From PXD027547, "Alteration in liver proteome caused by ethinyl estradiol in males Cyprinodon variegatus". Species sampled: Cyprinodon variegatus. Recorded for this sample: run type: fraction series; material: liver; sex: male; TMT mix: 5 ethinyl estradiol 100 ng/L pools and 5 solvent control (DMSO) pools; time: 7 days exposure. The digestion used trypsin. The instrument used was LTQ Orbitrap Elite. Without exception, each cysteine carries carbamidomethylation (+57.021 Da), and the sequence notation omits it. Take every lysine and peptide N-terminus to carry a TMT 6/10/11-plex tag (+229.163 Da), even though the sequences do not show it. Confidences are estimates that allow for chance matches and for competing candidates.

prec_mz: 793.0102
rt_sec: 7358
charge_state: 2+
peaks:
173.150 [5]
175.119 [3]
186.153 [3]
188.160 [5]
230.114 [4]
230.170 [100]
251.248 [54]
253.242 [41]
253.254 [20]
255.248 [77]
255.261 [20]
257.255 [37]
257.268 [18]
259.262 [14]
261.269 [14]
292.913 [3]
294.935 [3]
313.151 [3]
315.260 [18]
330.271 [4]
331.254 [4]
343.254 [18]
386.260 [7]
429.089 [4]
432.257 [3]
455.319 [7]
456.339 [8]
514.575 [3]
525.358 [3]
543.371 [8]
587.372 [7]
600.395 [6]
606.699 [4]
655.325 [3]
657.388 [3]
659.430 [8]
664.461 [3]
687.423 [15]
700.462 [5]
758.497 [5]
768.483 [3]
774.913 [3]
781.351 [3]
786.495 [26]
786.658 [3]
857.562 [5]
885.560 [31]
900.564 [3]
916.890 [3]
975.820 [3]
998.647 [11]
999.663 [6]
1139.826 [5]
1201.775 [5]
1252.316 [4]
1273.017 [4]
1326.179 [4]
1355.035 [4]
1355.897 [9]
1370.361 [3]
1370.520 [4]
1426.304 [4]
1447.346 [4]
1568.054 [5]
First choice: ILSGSVVIKPN
How sure: near certain
Mass error: +2.7 ppm | Matched intensity: 40% | Bonds covered: 9 of 10 | Observed mass: 1584.006 Da | Specificity: one end was not made by the enzyme
Peak identities: 230.114 is y_2; 230.170 is cleaved tag; 315.260 is a_1; 343.254 is b_1; 456.339 is b_2; 525.358 is b_3-18; 543.371 is b_3; 587.372 is y_3; 600.395 is b_4; 659.430 is a_5; 687.423 is b_5; 700.462 is y_4; 758.497 is a_6; 768.483 is b_6-18; 786.495 is b_6; 857.562 is a_7; 885.560 is b_7; 998.647 is b_8; 1355.897 is b_9